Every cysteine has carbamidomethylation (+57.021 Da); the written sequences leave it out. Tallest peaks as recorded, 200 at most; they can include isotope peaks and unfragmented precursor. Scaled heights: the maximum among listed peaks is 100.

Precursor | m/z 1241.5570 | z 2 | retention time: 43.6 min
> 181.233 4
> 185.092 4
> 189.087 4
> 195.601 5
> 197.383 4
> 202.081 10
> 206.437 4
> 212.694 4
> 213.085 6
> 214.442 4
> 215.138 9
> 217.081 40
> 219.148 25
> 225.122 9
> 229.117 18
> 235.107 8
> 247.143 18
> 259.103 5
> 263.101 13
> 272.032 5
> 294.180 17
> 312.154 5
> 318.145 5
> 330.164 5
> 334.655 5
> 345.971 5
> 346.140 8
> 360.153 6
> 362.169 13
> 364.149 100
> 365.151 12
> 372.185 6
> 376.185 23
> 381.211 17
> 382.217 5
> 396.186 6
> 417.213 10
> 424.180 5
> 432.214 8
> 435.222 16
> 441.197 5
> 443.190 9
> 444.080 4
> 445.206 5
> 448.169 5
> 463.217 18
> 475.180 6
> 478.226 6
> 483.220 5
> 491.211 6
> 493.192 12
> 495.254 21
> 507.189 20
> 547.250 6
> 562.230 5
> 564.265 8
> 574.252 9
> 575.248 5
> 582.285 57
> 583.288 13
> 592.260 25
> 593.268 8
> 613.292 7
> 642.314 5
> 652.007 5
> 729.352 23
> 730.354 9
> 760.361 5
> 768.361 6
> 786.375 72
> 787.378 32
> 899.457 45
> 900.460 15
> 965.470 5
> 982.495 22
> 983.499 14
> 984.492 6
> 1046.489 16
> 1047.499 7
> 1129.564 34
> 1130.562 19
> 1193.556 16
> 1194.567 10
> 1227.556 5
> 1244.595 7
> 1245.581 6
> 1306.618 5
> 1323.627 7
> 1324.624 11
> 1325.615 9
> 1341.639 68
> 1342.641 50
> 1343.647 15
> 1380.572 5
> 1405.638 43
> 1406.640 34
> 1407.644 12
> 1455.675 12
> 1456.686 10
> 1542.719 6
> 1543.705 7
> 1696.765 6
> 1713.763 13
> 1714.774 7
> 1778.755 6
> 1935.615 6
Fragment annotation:
ion	m/z
y2	294.18
y3	381.21
y4	495.25
y5	582.29
y6	729.35
y7	786.38
y8	899.46
y9	1046.49
y10	1193.56
y12	1405.64
b2	217.08
b3	364.15
b4	463.22
b5	592.26
y4-NH3	478.23
y7-H2O	768.36
y9-CH4SO	982.50
y10-CH4SO	1129.56
y11-CH4SO	1244.60
y12-CH4SO	1341.64
y13-CH4SO	1455.68
y14-CH4SO	1542.72
b3-H2O	346.14
b4-H2O	445.21
b5-H2O	574.25
a2	189.09
a4	435.22
a5	564.27
internal-PD-CO	185.09
internal-NS	202.08
internal-PD	213.09
internal-FV-CO	219.15
internal-VE	229.12
internal-FS	235.11
internal-FV	247.14
internal-GNS	259.10
internal-DF	263.10
internal-M[+15.9949]LG	318.15
internal-PDF	360.15
internal-DFV	362.17
internal-LGNS	372.19
internal-FVE	376.19
internal-DFVE	491.21
internal-PDFM[+15.9949]	507.19
b3 isotope	365.15
y3 isotope	382.22
y5 isotope	583.29
b5 isotope	593.27
y6 isotope	730.35
y7 isotope	787.38
y8 isotope	900.46
y9-CH4SO isotope	983.50
y9 isotope	1047.50
y10-CH4SO isotope	1130.56
y10 isotope	1194.57
y12-CH4SO isotope	1342.64
y12-CH4SO 2nd isotope	1343.65
y12 isotope	1406.64
y12 2nd isotope	1407.64
y13-CH4SO isotope	1456.69
Interpretation: TDFVELGNSNPDFM[+15.9949]LGFSNSFK
Certainty: confident, 99%
Mods: oxidation on M14; Formula: C111H160N26O37S; Precursor error: -6.6 ppm; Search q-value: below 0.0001; Source protein: SusC-like TonB-dependent receptor (Fjoh_4559, A5FB67); Protein positions: 830-851; Species: Flavobacterium johnsoniae; Order not fixed by the main ion series: T1-D2, L6-N10, P11-D12, F21-K22

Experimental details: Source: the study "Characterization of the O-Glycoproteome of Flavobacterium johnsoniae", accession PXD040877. In terms of species, the sample is from Flavobacterium johnsoniae UW101. The sample: strain: UW101; material: soluble fraction; extract: SDS-PAGE gel bands, trypsin digest. Protein digestion was performed with trypsin. Analysis was carried out on Orbitrap Fusion Lumos.